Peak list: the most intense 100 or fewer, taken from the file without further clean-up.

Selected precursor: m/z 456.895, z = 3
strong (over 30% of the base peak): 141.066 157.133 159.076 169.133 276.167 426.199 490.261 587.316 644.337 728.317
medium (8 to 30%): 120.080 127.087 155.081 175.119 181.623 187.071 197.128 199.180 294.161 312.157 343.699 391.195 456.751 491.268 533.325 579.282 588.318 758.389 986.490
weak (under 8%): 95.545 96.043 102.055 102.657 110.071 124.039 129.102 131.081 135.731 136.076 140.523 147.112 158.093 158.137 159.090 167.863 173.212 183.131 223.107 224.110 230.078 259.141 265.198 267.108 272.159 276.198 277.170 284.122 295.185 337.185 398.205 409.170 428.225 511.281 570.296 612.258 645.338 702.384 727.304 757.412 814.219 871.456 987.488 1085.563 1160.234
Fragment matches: y(1) +R = 175.119 | y(2) +T = 276.167 | y(3) +D = 391.195 | y(4) +V = 490.261 | y(5) +P = 587.316 | y(5)^2+ = 294.161 | y(6) +G = 644.337 | y(7) +L = 757.412 | y(8) +N = 871.456 | y(9) +D = 986.490 | y(10) +V = 1085.563 | b(2) +GE = 187.071 | b(3) +P = 284.122 | b(6) +VDN = 612.258 | y(1)-NH3 = 158.093 | y(2)-NH3 = 259.141 | y(5)-NH3 = 570.296 | a(2) = 159.076 | GP-CO internal = 127.087 | GP internal = 155.081 | PV-CO internal = 169.133 | PV internal = 197.128 | DN internal = 230.078 | PVD internal = 312.157 | PVDN internal = 426.199 | Imm-E = 102.055 | y(2) iso1 = 277.170 | y(4) iso1 = 491.268 | y(5) iso1 = 588.318 | y(6) iso1 = 645.338 | y(9) iso1 = 987.488
Peptide: GEPVDNLGPVDTR - 99%
PTMs: none; Chemical formula: C57H93N17O22; Calculated mass: 1367.6681 Da; Backbone bonds with an ion: 11 of 12; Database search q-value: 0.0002; Protein match: ATP synthase subunit beta, chloroplastic (atpB, P19366); Precursor neutral mass: 1367.663 Da; Termini: one end was not made by the enzyme

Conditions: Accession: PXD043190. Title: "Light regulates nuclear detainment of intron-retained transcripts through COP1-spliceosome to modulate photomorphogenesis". The sample was sourced from Arabidopsis thaliana. Conditions of this sample: genotype: DCS2 overexpression (YFP tag); treatment: immunoprecipitation bait DCS2 (YFP tag). Proteolysis was carried out with trypsin. Which instrument and fragmentation? Orbitrap Fusion and HCD.